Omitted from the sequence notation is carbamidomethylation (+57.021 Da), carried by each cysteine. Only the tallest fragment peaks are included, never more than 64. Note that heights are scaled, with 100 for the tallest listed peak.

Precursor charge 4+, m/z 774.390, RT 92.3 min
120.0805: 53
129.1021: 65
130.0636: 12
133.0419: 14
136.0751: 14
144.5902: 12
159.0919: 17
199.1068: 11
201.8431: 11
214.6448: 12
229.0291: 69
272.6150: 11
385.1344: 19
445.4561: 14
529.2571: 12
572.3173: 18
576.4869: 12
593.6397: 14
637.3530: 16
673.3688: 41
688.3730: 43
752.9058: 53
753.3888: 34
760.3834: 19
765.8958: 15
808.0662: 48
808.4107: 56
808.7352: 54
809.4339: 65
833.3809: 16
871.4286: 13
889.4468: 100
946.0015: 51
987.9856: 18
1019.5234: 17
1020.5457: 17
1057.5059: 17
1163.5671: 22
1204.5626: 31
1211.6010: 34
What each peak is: 688.37 y11++, 752.91 y12++, 809.43 y13++, 889.45 y14++, 946.00 y15++, 1019.52 y16++, 1211.60 y20++, 808.07 y20+++, 572.32 b5, 673.37 b6, 1057.51 b10, 529.26 b10++, 1204.56 b11, 753.39 b7-NH3, 199.11 int(TP), 385.13 int(PGDD), 120.08 imm F, 133.04 imm C(cam)
ID: KCGILTPGDDFLCLEGKEFNRLIRNE
Confidence: fairly confident
Modifications: only the fixed ones
Theoretical neutral mass: 3093.5376 Da
Backbone bonds with an ion: 8 of 25
Protein: Plasma membrane calcium-transporting ATPase 4 (ATP2B4, P23634)
Position in protein: 709-734
Organism: Homo sapiens
Neutral mass: 3093.531 Da
Residues the ladder does not order: K1-L5, P7-D10, G16-E26

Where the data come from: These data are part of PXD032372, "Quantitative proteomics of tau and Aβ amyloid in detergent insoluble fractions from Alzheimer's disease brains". Source species: Homo sapiens. Sample details: material: frontal cortex; clinical group: Alzheimer's disease. Enzyme: Lys-N. Run on Orbitrap Eclipse, fragmented with HCD.